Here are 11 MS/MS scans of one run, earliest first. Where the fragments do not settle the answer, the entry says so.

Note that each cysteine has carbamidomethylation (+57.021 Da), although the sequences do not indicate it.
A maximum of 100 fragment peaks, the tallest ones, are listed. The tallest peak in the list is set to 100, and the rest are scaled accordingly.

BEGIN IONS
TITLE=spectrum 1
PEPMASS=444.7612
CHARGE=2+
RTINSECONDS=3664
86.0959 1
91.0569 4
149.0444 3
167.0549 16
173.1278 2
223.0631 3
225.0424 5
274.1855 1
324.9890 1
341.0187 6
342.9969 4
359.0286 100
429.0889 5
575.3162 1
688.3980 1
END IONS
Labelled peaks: {"y2": 274.1855, "y5": 575.3162, "y6": 688.3980, "a2": 173.1278, "imm(L/I)": 86.0959}
What it could be:
* SLISVDVR | likely, 80%

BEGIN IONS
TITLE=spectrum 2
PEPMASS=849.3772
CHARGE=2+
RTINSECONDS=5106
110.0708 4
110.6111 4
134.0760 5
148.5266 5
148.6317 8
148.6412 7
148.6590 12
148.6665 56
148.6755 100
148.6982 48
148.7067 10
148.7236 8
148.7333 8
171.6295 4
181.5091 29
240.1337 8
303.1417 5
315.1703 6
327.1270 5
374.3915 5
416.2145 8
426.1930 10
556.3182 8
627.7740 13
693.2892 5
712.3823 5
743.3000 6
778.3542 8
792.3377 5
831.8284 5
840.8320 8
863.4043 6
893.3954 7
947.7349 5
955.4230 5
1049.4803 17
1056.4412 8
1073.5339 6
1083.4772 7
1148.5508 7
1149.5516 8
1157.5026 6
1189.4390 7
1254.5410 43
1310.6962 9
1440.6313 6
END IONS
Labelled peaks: {"y2": 303.1417, "y6": 778.3542, "y7": 893.3954, "y8": 1056.4412, "y9": 1157.5026, "y10": 1254.5410, "y10++": 627.7740, "y12": 1440.6313, "b4": 315.1703, "b3-H2O": 240.1337, "b5-H2O": 426.1930, "imm(H)": 110.0708}
What it could be:
* GTVGEPTYDAEFQHF | confident, 99%
Modified residues: none; Share of listed intensity explained: 22%; Peptide ends: one end was not made by the enzyme; Stretches of unproven order: G1-V3, A10-Q13, H14-F15

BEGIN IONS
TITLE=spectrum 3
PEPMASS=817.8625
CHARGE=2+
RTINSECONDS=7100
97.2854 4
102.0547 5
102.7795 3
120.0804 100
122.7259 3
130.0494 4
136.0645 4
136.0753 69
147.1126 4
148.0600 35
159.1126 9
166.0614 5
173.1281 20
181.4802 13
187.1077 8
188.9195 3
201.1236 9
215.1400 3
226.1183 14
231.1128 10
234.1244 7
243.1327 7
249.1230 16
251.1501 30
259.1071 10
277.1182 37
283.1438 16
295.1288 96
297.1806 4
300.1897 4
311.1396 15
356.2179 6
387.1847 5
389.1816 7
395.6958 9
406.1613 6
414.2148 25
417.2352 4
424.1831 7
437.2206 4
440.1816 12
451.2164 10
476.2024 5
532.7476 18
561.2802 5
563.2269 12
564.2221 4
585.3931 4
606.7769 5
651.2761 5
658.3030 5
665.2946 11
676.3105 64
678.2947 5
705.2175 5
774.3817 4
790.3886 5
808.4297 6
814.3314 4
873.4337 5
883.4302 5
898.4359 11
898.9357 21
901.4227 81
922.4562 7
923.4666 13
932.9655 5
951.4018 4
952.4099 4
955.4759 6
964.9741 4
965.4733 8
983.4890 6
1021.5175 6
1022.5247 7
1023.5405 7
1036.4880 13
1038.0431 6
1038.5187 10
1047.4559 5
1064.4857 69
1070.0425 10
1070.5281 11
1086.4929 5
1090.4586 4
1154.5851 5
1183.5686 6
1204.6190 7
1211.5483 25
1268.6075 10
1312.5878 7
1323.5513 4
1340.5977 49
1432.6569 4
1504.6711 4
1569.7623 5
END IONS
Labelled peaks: {"y1": 148.0600, "y2": 295.1288, "b2": 251.1501, "b3": 414.2148, "b4": 561.2802, "b5": 676.3105, "b6++": 387.1847, "b7": 901.4227, "b7++": 451.2164, "b8": 1064.4857, "b8++": 532.7476, "b9": 1211.5483, "b10": 1340.5977, "y1-H2O": 130.0494, "y2-H2O": 277.1182, "y3-H2O": 406.1613, "b5-H2O": 658.3030, "b8-NH3": 1047.4559, "a8": 1036.4880, "PQ internal": 226.1183, "YF-CO internal": 283.1438, "YF internal": 311.1396, "PQY internal": 389.1816, "YFE internal": 440.1816, "HYFD internal": 563.2269, "PQYFE internal": 665.2946, "imm(E)": 102.0547, "imm(F)": 120.0804, "imm(Y)": 136.0753}
What it could be:
* IHYFDPQYFEFE | confident, 99%
Modified residues: none; Share of listed intensity explained: 65%; Peptide ends: one end was not made by the enzyme; Stretches of unproven order: I1-H2

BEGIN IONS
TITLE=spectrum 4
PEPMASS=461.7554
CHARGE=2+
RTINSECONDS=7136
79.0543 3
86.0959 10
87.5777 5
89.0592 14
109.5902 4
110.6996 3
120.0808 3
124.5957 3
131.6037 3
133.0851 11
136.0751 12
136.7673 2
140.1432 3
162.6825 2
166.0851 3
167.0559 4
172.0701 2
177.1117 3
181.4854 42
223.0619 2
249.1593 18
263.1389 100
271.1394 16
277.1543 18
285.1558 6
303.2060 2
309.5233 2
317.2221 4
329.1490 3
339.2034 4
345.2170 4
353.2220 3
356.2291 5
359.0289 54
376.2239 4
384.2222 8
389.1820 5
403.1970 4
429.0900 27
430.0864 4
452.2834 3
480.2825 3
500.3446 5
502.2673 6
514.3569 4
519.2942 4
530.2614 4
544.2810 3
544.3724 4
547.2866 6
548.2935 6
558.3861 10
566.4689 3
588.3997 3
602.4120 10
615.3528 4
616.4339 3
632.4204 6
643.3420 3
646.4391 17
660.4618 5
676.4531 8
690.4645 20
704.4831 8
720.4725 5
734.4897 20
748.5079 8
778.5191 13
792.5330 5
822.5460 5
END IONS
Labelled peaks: {"y1": 166.0851, "y2": 263.1389, "b2": 277.1543, "b3": 376.2239, "b5": 547.2866, "b5-NH3": 530.2614, "b6-NH3": 643.3420, "a2": 249.1593, "a5": 519.2942, "VGN internal": 271.1394, "GNI internal": 285.1558, "VGNI internal": 384.2222, "imm(L/I)": 86.0959, "imm(F)": 120.0808, "imm(Y)": 136.0751}
What it could be:
* LYVGNIPF | probable, 95%
Modified residues: none; Share of listed intensity explained: 34%; Peptide ends: one end was not made by the enzyme; Stretches of unproven order: L1-Y2, G4-N5

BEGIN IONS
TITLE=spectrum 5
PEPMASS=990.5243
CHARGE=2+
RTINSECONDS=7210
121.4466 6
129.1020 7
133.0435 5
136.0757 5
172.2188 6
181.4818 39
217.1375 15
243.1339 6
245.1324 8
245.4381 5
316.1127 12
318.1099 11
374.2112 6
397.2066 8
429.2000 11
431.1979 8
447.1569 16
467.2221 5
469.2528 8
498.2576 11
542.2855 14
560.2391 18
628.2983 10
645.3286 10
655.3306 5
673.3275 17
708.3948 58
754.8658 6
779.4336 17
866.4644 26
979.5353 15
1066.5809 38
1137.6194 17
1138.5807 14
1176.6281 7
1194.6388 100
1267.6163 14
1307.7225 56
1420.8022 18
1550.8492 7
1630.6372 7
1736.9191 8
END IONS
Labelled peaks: {"y3": 397.2066, "y4": 498.2576, "y6": 708.3948, "y7": 779.4336, "y8": 866.4644, "y10": 1066.5809, "y11": 1137.6194, "y12": 1194.6388, "y13": 1307.7225, "y14": 1420.8022, "b2": 245.1324, "b4": 431.1979, "b5": 560.2391, "b6": 673.3275, "y1-H2O": 129.1020, "y12-H2O": 1176.6281, "a2": 217.1375, "a6": 645.3286, "EI internal": 243.1339, "GEE internal": 316.1127, "MGE internal": 318.1099, "GEEI internal": 429.2000, "MGEE internal": 447.1569, "imm(Y)": 136.0757}
What it could be:
* LMGEEILGASLSAPLTSYK | confident, 99%
Modified residues: none; Share of listed intensity explained: 74%; Peptide ends: one end was not made by the enzyme; Stretches of unproven order: L1-M2, G3-E4, S10-L11, P14-L15, S17-K19

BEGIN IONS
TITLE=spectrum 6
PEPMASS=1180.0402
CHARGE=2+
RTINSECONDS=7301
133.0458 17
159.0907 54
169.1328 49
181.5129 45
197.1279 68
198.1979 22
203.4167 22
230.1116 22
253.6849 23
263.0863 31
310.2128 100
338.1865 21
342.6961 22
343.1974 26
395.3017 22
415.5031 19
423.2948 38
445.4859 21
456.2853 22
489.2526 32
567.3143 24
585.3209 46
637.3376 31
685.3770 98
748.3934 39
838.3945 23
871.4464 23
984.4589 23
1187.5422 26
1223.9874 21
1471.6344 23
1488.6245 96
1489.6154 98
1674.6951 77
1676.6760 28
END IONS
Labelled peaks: {"y2": 263.0863, "y4": 489.2526, "y6": 685.3770, "y7": 871.4464, "b3": 338.1865, "b6": 637.3376, "b8": 838.3945, "b14": 1488.6245, "b15": 1674.6951, "b9-NH3": 984.4589, "PVL internal": 310.2128, "PVLL internal": 423.2948, "imm(W)": 159.0907, "b14 M+1": 1489.6154}
What it could be:
* TVHADLSNYDEDGAWPVLLDE | probable, 90%
Modified residues: none; Share of listed intensity explained: 55%; Peptide ends: one end was not made by the enzyme; Stretches of unproven order: T1-H3, A4-L6, S7-N8, Y9-A14, P16-V17, D20-E21

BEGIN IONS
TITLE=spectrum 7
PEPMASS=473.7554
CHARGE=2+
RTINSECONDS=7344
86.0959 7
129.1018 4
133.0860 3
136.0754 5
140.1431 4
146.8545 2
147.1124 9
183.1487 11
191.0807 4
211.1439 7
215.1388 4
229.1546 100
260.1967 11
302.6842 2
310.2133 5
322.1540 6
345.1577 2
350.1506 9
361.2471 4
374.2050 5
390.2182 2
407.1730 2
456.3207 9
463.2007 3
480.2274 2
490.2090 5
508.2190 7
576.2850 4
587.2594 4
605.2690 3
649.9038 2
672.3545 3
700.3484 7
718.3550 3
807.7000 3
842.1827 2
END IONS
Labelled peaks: {"y2": 229.1546, "b2": 350.1506, "b3": 407.1730, "b4": 508.2190, "b5": 605.2690, "b6": 718.3550, "y2-H2O": 211.1439, "b4-H2O": 490.2090, "b5-H2O": 587.2594, "b6-H2O": 700.3484, "a2": 322.1540, "a4": 480.2274, "WGT internal": 345.1577, "imm(L/I)": 86.0959, "imm(Y)": 136.0754}
What it could be:
* YWGTPIPL | probable, 95%
Modified residues: none; Share of listed intensity explained: 64%; Peptide ends: one end was not made by the enzyme; Stretches of unproven order: Y1-W2, P7-L8

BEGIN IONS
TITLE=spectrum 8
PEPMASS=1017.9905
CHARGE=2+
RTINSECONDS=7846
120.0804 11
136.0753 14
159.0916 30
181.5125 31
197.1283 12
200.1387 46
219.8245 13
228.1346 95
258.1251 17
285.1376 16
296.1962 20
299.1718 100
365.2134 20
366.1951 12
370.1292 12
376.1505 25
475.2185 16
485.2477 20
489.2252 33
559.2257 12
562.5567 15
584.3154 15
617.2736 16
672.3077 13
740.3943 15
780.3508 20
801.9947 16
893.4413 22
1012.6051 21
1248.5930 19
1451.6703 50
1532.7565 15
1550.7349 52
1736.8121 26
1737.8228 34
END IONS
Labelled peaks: {"y3": 489.2252, "y4": 617.2736, "y5": 780.3508, "y6": 893.4413, "y11": 1451.6703, "y12": 1550.7349, "y13": 1736.8121, "b2": 228.1346, "b3": 299.1718, "b4": 485.2477, "b5": 584.3154, "a2": 200.1387, "AW internal": 258.1251, "HF internal": 285.1376, "imm(F)": 120.0804, "imm(Y)": 136.0753, "imm(W)": 159.0916, "y13 M+1": 1737.8228}
What it could be:
* NLAWVDSDQLLYQHFW | confident, 99%
Modified residues: none; Share of listed intensity explained: 68%; Peptide ends: one end was not made by the enzyme; Stretches of unproven order: N1-L2, D6-L10, H14-W16

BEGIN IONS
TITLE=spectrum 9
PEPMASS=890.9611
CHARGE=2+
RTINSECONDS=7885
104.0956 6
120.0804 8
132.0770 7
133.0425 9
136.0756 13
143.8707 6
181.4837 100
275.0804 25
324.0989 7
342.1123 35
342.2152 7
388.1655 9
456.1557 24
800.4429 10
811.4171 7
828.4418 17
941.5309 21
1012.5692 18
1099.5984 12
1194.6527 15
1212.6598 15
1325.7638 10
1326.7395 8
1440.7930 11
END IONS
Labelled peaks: {"y2": 342.1123, "y3": 456.1557, "b8": 828.4418, "b9": 941.5309, "b10": 1012.5692, "b11": 1099.5984, "b13": 1325.7638, "y2-H2O": 324.0989, "b8-NH3": 811.4171, "NC internal": 275.0804, "INC internal": 388.1655, "imm(C(cam))": 133.0425, "imm(Y)": 136.0756}
What it could be:
* DKELTGALIASLINCY | probable, 90%
Modified residues: only the fixed ones; Share of listed intensity explained: 52%; Peptide ends: one end was not made by the enzyme; Stretches of unproven order: D1-L8, C15-Y16

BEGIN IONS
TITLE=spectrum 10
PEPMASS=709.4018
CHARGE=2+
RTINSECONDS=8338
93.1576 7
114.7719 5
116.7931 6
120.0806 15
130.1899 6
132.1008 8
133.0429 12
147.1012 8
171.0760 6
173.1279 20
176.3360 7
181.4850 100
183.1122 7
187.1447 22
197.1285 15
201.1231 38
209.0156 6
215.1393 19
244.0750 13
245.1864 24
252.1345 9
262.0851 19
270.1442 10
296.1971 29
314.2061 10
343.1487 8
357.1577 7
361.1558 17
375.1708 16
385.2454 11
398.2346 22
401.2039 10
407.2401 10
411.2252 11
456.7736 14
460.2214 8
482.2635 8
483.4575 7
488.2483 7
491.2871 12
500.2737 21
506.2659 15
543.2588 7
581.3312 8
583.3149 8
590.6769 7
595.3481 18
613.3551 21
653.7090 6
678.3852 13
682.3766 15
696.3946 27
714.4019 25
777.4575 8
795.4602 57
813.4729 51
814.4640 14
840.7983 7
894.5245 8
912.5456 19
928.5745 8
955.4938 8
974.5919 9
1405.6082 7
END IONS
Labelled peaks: {"y1": 132.1008, "y2": 245.1864, "y4": 506.2659, "b2": 201.1231, "b3": 314.2061, "b4": 385.2454, "b5": 500.2737, "b6": 613.3551, "b7": 714.4019, "b8": 813.4729, "b9": 912.5456, "y4-H2O": 488.2483, "b2-H2O": 183.1122, "b3-H2O": 296.1971, "b5-H2O": 482.2635, "b6-H2O": 595.3481, "b7-H2O": 696.3946, "b8-H2O": 795.4602, "b9-H2O": 894.5245, "a2": 173.1279, "TL-CO internal": 187.1447, "TL-H2O internal": 197.1285, "TL internal": 215.1393, "CT-H2O internal": 244.0750, "CT internal": 262.0851, "CTL-H2O internal": 357.1577, "VCT internal": 361.1558, "CTL internal": 375.1708, "TLAD internal": 401.2039, "TVVC internal": 460.2214, "imm(C(cam))": 133.0429}
What it could be:
* VTLADITVVCTLL | confident, 99%
Modified residues: only the fixed ones; Share of listed intensity explained: 60%; Peptide ends: one end was not made by the enzyme; Stretches of unproven order: V1-T2, C10-T11

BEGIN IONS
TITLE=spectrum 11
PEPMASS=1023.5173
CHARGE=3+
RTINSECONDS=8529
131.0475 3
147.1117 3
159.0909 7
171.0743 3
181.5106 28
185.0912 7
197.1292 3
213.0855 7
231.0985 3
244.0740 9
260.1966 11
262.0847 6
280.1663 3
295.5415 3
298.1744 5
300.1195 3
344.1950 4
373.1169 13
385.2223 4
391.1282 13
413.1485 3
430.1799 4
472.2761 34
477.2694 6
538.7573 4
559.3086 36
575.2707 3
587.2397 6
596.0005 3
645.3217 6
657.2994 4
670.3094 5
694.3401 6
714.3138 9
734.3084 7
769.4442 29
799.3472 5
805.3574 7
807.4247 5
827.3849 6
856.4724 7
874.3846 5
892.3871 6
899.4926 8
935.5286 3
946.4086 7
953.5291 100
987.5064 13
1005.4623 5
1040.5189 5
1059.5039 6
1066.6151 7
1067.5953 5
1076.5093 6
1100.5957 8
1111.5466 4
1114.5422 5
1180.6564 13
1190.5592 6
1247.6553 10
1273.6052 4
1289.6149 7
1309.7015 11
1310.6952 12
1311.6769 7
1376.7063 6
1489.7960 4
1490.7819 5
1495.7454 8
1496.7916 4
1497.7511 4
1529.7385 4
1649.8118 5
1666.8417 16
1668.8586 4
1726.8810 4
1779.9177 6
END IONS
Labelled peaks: {"y1": 147.1117, "y2": 260.1966, "y4": 472.2761, "y5": 559.3086, "y7": 769.4442, "y7++": 385.2223, "y8": 856.4724, "y9": 953.5291, "y9++": 477.2694, "y10": 1066.6151, "y11": 1180.6564, "y12": 1309.7015, "y15": 1666.8417, "y16": 1779.9177, "b2": 262.0847, "b3": 391.1282, "b5": 587.2397, "b6": 734.3084, "b7": 805.3574, "b8": 892.3871, "b9": 1005.4623, "b10": 1076.5093, "b11": 1190.5592, "b12": 1289.6149, "y9-H2O": 935.5286, "y15-NH3": 1649.8118, "b2-H2O": 244.0740, "b3-H2O": 373.1169, "b8-H2O": 874.3846, "PS internal": 185.0912, "PV internal": 197.1292, "PD internal": 213.0855, "TE internal": 231.0985, "LPS-H2O internal": 280.1663, "LPS internal": 298.1744, "SPD internal": 300.1195, "PVF internal": 344.1950, "imm(W)": 159.0909, "y12 M+1": 1310.6952}
What it could be:
* CTEPVFASLANVLGNWENLPSPISPDIK | confident, 99%
Modified residues: only the fixed ones; Share of listed intensity explained: 66%; Peptide ends: one end was not made by the enzyme; Stretches of unproven order: C1-T2, P4-V5, G14-W16, P22-I23, P25-D26

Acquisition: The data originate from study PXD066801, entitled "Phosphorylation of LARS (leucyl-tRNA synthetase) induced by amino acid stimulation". Species of origin: Homo sapiens. The study asks which post-translational modifications leucyl-tRNA synthetase (LARS) acquires when cells are stimulated with amino acids, linked to its lysosomal, mTORC1-activating role. FLAG-tagged LARS expressed in HEK293T cells was affinity-purified after 24 h amino acid starvation or after 1 h amino acid restimulation, and the LARS gel band was analysed for phosphorylation. Enzyme: trypsin. These spectra were measured on Orbitrap Eclipse.